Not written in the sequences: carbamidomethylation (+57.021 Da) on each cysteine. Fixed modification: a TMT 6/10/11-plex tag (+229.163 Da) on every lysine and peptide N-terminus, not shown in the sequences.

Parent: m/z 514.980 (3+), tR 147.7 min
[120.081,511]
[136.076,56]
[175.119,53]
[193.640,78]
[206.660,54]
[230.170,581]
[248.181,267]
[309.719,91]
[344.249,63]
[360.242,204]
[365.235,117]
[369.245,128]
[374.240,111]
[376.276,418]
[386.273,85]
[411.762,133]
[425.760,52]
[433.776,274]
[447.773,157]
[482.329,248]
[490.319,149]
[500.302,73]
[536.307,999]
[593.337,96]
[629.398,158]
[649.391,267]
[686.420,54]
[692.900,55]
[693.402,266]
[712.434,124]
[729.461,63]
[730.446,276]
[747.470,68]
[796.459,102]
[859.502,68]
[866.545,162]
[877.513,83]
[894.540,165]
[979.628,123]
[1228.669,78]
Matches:
1) RIFTFICK: 99%
Modified residues: only the fixed ones | Cleavages seen: 5 of 7 | Protein match: PTB domain-containing engulfment adapter protein 1 (GULP1, Q9UBP9) | Location: 109-116 | Organism: Homo sapiens | Measured neutral mass: 1541.918 Da
Peaks accounted for: 120.08 (imm. F) | 193.64 (b1^2) | 230.17 (intact tag) | 365.24 (b4-H2O^2) | 374.24 (b4^2) | 376.28 (y1) | 386.27 (b1) | 447.77 (b5^2) | 482.33 (b2-NH3) | 536.31 (y2) | 629.40 (b3-NH3) | 649.39 (y3) | 729.46 (b4-H2O) | 730.45 (b4-NH3) | 747.47 (b4) | 796.46 (y4) | 866.55 (a5) | 877.51 (b5-NH3) | 894.54 (b5)

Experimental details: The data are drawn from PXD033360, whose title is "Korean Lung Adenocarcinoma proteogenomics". Organism of origin: Homo sapiens. Sample details: material: lung tissue; clinical group: never-smoker lung adenocarcinoma without EGFR or ALK alteration; extract: tryptic peptides, high-pH reversed-phase fraction, global proteome; fraction: 11. Enzymatic digestion was performed using trypsin. Tandem mass spectra were obtained on Q Exactive by means of HCD fragmentation.